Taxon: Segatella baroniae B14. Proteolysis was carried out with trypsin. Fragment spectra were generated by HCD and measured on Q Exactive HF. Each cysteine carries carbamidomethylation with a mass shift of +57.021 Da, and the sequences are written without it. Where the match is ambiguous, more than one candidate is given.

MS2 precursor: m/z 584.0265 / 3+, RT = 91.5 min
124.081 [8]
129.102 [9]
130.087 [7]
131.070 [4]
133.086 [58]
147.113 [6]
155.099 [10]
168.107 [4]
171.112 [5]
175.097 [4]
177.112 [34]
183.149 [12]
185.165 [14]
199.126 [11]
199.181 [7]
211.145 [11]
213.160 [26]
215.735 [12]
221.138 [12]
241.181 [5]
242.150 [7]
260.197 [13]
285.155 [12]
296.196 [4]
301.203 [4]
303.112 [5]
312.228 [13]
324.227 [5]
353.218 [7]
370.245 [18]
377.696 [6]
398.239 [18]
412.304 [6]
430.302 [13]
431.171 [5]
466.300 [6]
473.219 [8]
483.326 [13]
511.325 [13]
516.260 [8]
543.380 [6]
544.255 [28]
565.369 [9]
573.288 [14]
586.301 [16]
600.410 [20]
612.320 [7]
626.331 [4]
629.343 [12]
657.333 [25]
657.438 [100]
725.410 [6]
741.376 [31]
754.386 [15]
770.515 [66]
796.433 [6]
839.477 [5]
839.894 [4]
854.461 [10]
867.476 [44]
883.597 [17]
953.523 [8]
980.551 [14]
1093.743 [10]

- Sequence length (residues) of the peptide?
  A total of 18 residues.

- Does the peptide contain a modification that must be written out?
  No, none.

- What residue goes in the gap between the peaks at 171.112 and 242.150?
  The residue mass of alanine (A) is 71.037, which matches the gap of 71.038.

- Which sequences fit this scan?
  IGAICAAPLILGGLGILK (confidence 99%)

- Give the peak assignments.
  129.102 → y1-H2O+
130.087 → y1-NH3+
147.113 → y1+
171.112 → b2+
183.149 → internal-PL-CO
211.145 → internal-PL
242.150 → b3+
260.197 → y2+
285.155 → internal-GGLG
303.112 → internal-CAA
324.227 → internal-PLI
353.218 → internal-AAPL
430.302 → y4+
543.380 → y5+
586.301 → b6+
600.410 → y6+
629.343 → a7+
657.333 → b7+
657.438 → y7+
754.386 → b8+
770.515 → y8+
839.477 → a9+
867.476 → b9+
883.597 → y9+
980.551 → b10+
1093.743 → y11+

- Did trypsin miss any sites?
  No missed sites.

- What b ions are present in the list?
  b2, b3, b6, b7, b8, b9 and b10.